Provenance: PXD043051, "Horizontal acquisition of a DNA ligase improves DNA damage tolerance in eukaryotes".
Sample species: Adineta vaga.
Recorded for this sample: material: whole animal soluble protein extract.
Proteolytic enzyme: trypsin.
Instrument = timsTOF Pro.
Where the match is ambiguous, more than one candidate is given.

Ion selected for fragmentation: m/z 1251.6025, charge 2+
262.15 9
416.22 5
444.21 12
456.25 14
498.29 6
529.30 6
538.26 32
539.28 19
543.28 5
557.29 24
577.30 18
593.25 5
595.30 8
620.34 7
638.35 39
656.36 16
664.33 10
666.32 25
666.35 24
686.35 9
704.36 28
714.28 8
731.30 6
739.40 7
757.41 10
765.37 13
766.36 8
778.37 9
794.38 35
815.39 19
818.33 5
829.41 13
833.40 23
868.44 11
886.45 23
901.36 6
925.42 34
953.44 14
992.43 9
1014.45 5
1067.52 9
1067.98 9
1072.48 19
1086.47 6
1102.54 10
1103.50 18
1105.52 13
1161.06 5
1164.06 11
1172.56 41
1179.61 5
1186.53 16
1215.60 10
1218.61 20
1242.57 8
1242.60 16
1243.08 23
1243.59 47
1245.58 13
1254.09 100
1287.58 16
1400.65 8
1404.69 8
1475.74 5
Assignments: no assignments
Interpretation: no confident match